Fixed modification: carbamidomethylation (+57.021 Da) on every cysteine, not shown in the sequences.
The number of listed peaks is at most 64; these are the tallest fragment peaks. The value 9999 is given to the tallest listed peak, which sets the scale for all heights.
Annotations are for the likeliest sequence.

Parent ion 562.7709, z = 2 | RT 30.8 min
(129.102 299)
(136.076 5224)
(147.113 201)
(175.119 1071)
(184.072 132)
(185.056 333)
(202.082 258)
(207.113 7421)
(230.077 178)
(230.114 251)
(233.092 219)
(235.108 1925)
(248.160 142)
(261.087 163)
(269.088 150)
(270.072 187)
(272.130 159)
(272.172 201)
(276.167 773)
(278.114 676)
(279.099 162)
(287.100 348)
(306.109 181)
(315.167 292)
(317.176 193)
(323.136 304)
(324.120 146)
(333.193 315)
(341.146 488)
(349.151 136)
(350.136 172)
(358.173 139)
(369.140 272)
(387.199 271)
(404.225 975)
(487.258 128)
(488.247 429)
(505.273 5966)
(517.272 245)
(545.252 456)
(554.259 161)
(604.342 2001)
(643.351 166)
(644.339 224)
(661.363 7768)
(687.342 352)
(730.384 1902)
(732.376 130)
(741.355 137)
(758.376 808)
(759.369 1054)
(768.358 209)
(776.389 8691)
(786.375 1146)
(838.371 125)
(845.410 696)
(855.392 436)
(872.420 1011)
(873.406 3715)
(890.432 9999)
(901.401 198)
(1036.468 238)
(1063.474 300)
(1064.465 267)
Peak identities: 175.119 [y1 +R], 276.167 [y2 +T], 404.225 [y3 +Q], 505.273 [y4 +T], 604.342 [y5 +V], 661.363 [y6 +G], 890.432 [y8 +DN], 235.108 [b2 +AY], 350.136 [b3 +D], 387.199 [y3-NH3], 487.258 [y4-H2O], 488.247 [y4-NH3], 643.351 [y6-H2O], 644.339 [y6-NH3], 758.376 [y7-NH3], 872.420 [y8-H2O], 873.406 [y8-NH3], 1036.468 [y9-NH3], 207.113 [a2], 554.259 [p-NH3++], 202.082 [DN-CO internal], 230.077 [DN internal], 230.114 [TQ internal], 279.099 [YD internal], 287.100 [DNG internal], 136.076 [immonium Y]
Suggested sequence: AYDNGVTQTR (very high)
PTMs: none
Mass error: +1.3 ppm
Matched intensity: 70%
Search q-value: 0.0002
Protein match: Peptidase S1 domain-containing protein (g.23598, A0A1B6G9F8)
Location: 122-131
Stretches of unproven order: A1-Y2

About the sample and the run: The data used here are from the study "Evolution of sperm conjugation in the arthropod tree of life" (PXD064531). Experimental condition: organism: Cuerna striata; material: spermatostyles (pooled from several males); extract: SDS-PAGE gel slice, in-gel tryptic digest; fraction: gel slice 4. Proteolytic enzyme: trypsin. Instrument used: Orbitrap Fusion Lumos.